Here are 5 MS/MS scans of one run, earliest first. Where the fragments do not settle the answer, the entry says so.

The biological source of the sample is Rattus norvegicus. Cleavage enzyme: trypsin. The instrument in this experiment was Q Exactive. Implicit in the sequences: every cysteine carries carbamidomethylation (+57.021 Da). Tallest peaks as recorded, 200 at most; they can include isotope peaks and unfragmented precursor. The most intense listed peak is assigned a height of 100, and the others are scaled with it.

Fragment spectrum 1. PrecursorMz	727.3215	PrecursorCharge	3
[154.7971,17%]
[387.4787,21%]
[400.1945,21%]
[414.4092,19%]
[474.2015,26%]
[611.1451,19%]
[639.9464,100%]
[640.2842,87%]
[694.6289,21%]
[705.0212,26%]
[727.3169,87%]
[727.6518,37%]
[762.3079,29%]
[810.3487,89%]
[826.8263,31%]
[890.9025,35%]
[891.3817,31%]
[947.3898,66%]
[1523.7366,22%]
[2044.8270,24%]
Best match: VYHKEESSCIHSSCTAER (very likely, 90%)
Chemical formula: C88H138N28O33S2; Mass error: +0.2 ppm; Share of listed intensity explained: 37%; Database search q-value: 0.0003; Precursor neutral mass: 2178.943 Da
Annotation:
b3	400.1945
y8++	474.2015
precursor+++	727.3169
precursor+++ isotope	727.6518
y13++	762.3079
y14++	826.8263
y8	947.3898

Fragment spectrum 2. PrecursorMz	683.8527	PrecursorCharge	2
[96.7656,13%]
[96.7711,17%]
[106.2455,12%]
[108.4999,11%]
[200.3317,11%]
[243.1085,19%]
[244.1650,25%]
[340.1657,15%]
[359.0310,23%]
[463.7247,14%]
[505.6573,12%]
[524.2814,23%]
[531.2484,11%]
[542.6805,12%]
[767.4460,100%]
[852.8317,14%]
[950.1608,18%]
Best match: QNEVEIPSPTPR (toss-up, 60%); or something else (toss-up, 40%)
Precursor neutral mass: 1365.691 Da
Annotation:
b2	243.1085
y7	767.4460

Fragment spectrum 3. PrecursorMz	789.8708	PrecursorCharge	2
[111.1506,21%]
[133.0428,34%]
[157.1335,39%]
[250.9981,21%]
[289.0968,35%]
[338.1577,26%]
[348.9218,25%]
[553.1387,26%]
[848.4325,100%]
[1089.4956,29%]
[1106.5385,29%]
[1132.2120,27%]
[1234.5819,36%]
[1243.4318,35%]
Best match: AICGANGSPYGENLR (toss-up, 60%); or something else (toss-up, 40%)
Precursor neutral mass: 1577.727 Da
Annotation:
C(cam) immonium	133.0428
a2	157.1335
internal CGA	289.0968
y7	848.4325
y10-NH3	1089.4956
y10	1106.5385
y12	1234.5819

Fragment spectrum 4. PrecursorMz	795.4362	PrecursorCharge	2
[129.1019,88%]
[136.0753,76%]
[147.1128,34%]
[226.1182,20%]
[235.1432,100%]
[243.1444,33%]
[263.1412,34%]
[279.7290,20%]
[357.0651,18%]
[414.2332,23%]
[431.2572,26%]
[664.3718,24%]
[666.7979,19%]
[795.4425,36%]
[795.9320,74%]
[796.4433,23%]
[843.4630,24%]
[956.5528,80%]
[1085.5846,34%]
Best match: YVNKEIQNAVQGVK (very likely, 90%)
Chemical formula: C70H116N20O22; Mass error: +0.3 ppm; Share of listed intensity explained: 73%; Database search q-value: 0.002; Taxon: Rattus norvegicus; Precursor neutral mass: 1588.858 Da
Annotation:
y1-H2O	129.1019
Y immonium	136.0753
y1	147.1128
a2	235.1432
internal NK	243.1444
b2	263.1412
y4-NH3	414.2332
y4	431.2572
y12++	664.3718
y8	843.4630
y9	956.5528
y10	1085.5846

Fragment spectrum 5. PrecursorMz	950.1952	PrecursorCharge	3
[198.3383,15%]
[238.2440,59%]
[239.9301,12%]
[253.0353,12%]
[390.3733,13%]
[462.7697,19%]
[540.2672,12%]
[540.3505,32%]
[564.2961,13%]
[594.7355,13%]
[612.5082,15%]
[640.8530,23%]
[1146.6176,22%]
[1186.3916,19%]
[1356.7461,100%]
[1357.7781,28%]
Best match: LAQKVPTANLEDVLPLAEDLTEILSR (toss-up, 60%); or something else (toss-up, 40%)
Precursor neutral mass: 2847.564 Da
Annotation:
b5	540.3505
b12++	640.8530
y10	1146.6176
y12	1356.7461